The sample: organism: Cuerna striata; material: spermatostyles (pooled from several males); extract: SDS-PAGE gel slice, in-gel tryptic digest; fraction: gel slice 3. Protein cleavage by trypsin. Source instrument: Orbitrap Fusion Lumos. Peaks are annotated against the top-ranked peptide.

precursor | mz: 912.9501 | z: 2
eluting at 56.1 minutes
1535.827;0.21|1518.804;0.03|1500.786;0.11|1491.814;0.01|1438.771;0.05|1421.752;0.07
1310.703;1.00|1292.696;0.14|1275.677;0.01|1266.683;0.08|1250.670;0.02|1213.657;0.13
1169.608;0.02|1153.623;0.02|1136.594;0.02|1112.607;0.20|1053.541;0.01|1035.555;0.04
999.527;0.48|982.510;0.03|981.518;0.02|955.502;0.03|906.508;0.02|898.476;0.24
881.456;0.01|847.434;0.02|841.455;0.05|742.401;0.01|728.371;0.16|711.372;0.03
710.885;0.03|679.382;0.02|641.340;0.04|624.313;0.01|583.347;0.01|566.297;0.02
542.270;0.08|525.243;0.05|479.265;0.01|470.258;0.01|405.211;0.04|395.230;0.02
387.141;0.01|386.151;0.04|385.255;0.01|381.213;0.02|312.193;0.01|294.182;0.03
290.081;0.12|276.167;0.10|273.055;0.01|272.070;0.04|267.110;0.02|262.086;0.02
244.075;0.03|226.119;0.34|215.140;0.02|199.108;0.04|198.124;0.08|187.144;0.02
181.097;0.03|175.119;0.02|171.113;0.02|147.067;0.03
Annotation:
| m/z | ion |
|---|---|
| 175.119 | y(1) |
| 276.167 | y(2) |
| 405.211 | y(3) |
| 542.270 | y(4) |
| 641.340 | y(5) |
| 728.371 | y(6) |
| 841.455 | y(7) |
| 898.476 | y(8) |
| 999.527 | y(9) |
| 1112.607 | y(10) |
| 1213.657 | y(11) |
| 1310.703 | y(12) |
| 1438.771 | y(13) |
| 1535.827 | y(14) |
| 290.081 | b(2) |
| 525.243 | y(4)-NH3 |
| 624.313 | y(5)-NH3 |
| 881.456 | y(8)-NH3 |
| 981.518 | y(9)-H2O |
| 1292.696 | y(12)-H2O |
| 1421.752 | y(13)-NH3 |
| 710.885 | y(13)-H2O 2+ |
| 711.372 | y(13)-NH3 2+ |
| 1518.804 | y(14)-NH3 |
| 272.070 | b(2)-H2O |
| 262.086 | a(2) |
| 171.113 | internal GI |
| 181.097 | internal PT-H2O |
| 187.144 | internal TI-CO |
| 198.124 | internal PQ-CO |
| 199.108 | internal PT |
| 215.140 | internal TI |
| 226.119 | internal PQ |
| 267.110 | internal HE |
| 294.182 | internal PTI-H2O |
| 312.193 | internal PTI |
| 386.151 | internal C[Carbamidomethyl]PQ |
| 583.347 | internal PTITGI |
Call: EC[Carbamidomethyl]PQPTITGISVHETR, 0.99
Precursor error: +1.1 ppm; Protein: Uncharacterized protein (g.28025, A0A1B6EZP3); Protein positions: 20-35; Stretches of unproven order: E1-C2